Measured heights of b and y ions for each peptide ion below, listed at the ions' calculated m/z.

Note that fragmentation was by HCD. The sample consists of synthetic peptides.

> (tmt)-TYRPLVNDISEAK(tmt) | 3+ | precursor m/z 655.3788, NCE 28
[325.695,6] "b3^2"
[331.218,2] "b1"
[332.197,1] "y4^2"
[376.276,10] "y1"
[430.763,2] "b5^2"
[447.313,19] "y2"
[480.297,2] "b6^2"
[537.319,5] "b7^2"
[576.355,8] "y3"
[594.832,100] "b8^2"
[650.382,11] "b3"
[651.374,17] "b9^2"
[657.877,2] "y10^2"
[663.387,21] "y4"
[694.890,7] "b10^2"
[759.412,10] "b11^2"
[776.472,22] "y5"
[794.930,3] "b12^2"
[817.459,2] "y12^2"
[891.498,1] "y6"
[1005.541,2] "y7"

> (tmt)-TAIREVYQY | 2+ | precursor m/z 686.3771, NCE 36
[182.081,22] "y1"
[310.140,22] "y2"
[331.218,27] "b1"
[336.224,30] "b4^2"
[400.745,48] "b5^2"
[402.255,45] "b2"
[450.279,35] "b6^2"
[473.203,8] "y3"
[515.339,60] "b3"
[531.811,62] "b7^2"
[595.840,100] "b8^2"
[671.440,5] "b4"
[800.483,12] "b5"
[899.551,22] "b6"
[970.499,25] "y7"
[1041.536,60] "y8"
[1062.615,30] "b7"
[1190.673,8] "b8"

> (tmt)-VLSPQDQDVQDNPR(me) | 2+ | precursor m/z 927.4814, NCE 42
[189.135,32] "y1"
[286.187,31] "y2"
[329.239,100] "b1"
[400.230,59] "y3"
[442.323,49] "b2"
[515.257,4] "y4"
[529.355,40] "b3"
[643.316,4] "y5"
[742.384,20] "y6"
[754.466,6] "b5"
[857.411,3] "y7"
[869.493,8] "b6"
[985.470,9] "y8"
[997.552,1] "b7"
[1100.497,2] "y9"
[1112.578,7] "b8"
[1325.608,4] "y11"
[1412.640,2] "y12"
[1525.724,2] "y13"

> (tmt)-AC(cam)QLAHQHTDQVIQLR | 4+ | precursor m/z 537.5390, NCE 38
[175.119,34] "y1"
[265.176,3] "y4^2"
[288.203,17] "y2"
[301.207,15] "b1"
[392.536,4] "b8^3"
[416.262,60] "y3"
[426.219,4] "b9^3"
[455.742,15] "b6^2"
[461.238,32] "b2"
[464.561,35] "b10^3"
[507.247,11] "b11^3"
[519.771,25] "b7^2"
[529.346,100] "y4"
[555.307,2] "y9^2"
[588.301,17] "b8^2"
[589.297,63] "b3"
[616.316,1] "y15^3"
[628.414,32] "y5"
[638.825,3] "b9^2"
[696.338,35] "b10^2"
[702.381,19] "b4"
[723.384,2] "y12^2"
[756.473,21] "y6"
[760.367,17] "b11^2"
[773.418,23] "b5"
[809.901,2] "b12^2"
[871.500,10] "y7"
[910.477,10] "b6"
[972.547,6] "y8"
[1038.535,8] "b7"
[1109.606,7] "y9"
[1237.665,1] "y10"

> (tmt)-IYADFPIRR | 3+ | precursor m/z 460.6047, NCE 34
[175.119,8] "y1"
[271.182,14] "y4^2"
[343.254,6] "b1"
[344.716,100] "y5^2"
[444.304,1] "y3"
[506.318,5] "b2"
[519.280,3] "y8^2"
[541.357,4] "y4"
[577.355,4] "b3"
[603.348,2] "b8^2"
[692.382,44] "b4"
[839.450,2] "b5"

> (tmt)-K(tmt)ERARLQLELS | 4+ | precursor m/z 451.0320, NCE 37
[106.050,25] "y1"
[219.134,4] "y2"
[291.529,1] "b3^3"
[294.218,3] "b1^2"
[358.739,4] "b2^2"
[367.242,4] "b5^3"
[404.936,4] "b6^3"
[436.790,3] "b3^2"
[447.622,26] "b7^3"
[472.308,2] "b4^2"
[485.317,18] "b8^3"
[528.331,100] "b9^3"
[550.359,2] "b5^2"
[566.026,3] "b10^3"
[606.901,1] "b6^2"
[670.930,4] "b7^2"
[716.471,2] "b2"
[727.472,2] "b8^2"
[791.993,4] "b9^2"

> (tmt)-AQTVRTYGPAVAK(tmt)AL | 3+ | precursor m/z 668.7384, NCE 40
[132.102,6] "y1"
[203.139,6] "y2"
[301.207,71] "b1"
[393.245,47] "b5^2"
[443.769,11] "b6^2"
[449.800,8] "y7^2"
[525.301,7] "b7^2"
[530.314,81] "b3"
[553.811,24] "b8^2"
[560.397,68] "y3"
[602.338,16] "b9^2"
[629.382,55] "b4"
[631.434,100] "y4"
[637.856,69] "b10^2"
[687.391,47] "b11^2"
[722.909,31] "b12^2"
[730.502,47] "y5"
[737.951,7] "y12^2"
[785.483,8] "b5"
[788.475,5] "y13^2"
[801.540,23] "y6"
[852.504,22] "y14^2"
[886.531,3] "b6"
[898.592,40] "y7"
[955.614,33] "y8"
[1106.616,8] "b8"
[1118.677,12] "y9"
[1203.668,3] "b9"
[1219.725,11] "y10"
[1274.705,9] "b10"
[1373.774,9] "b11"
[1444.811,13] "b12"

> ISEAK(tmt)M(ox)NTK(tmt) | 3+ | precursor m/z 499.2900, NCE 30
[201.123,39] "b2"
[369.704,19] "y4^2"
[376.276,100] "y1"
[379.734,19] "b5^2"
[401.203,15] "b4"
[477.323,62] "y2"
[548.333,46] "y5^2"
[583.852,65] "y6^2"
[591.366,52] "y3"
[648.373,59] "y7^2"
[691.889,80] "y8^2"
[738.402,21] "y4"

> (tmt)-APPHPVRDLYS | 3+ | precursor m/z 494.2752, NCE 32
[106.050,8] "y1"
[269.113,5] "y2"
[301.207,85] "b1"
[316.690,33] "b4^2"
[398.260,61] "b2"
[425.227,18] "y7^2"
[493.756,1] "y8^2"
[550.314,14] "b8^2"
[590.809,4] "y10^2"
[606.856,14] "b9^2"
[632.372,21] "b4"
[653.325,4] "y5"
[688.388,7] "b10^2"
[752.394,6] "y6"
[849.446,100] "y7"
[986.505,3] "y8"

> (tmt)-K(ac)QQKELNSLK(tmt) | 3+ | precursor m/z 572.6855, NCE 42
[376.276,100] "y1"
[392.748,16] "b4^2"
[400.276,1] "b1"
[457.269,7] "b5^2"
[489.360,38] "y2"
[576.392,50] "y3"
[690.435,51] "y4"
[784.488,4] "b4"
[803.519,12] "y5"
[913.530,3] "b5"
[932.561,6] "y6"

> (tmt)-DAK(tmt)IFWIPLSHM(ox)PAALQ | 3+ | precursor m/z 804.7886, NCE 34
[147.076,9] "y1"
[260.160,8] "y2"
[345.197,3] "b1"
[387.250,5] "b3^2"
[443.792,9] "b4^2"
[499.287,22] "y5"
[517.326,23] "b5^2"
[610.366,53] "b6^2"
[646.323,2] "y6"
[666.908,100] "b7^2"
[715.434,5] "b8^2"
[771.976,31] "b9^2"
[815.492,33] "b10^2"
[884.022,14] "b11^2"
[957.539,6] "b12^2"
[1033.645,3] "b5"
[1080.551,4] "y10"
[1219.724,7] "b6"
[1332.808,13] "b7"

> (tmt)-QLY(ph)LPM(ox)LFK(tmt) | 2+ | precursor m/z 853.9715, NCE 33
[358.229,96] "b1"
[376.276,71] "y1"
[440.762,4] "y5^2"
[471.313,46] "b2"
[523.344,44] "y2"
[636.428,30] "y3"
[714.343,62] "b3"
[783.464,4] "y4"
[827.427,100] "b4"
[880.516,57] "y5"
[924.479,4] "b5"
[993.600,11] "y6"
[1071.515,6] "b6"
[1184.599,6] "b7"
[1236.630,10] "y7"
[1331.667,9] "b8"
[1349.714,15] "y8"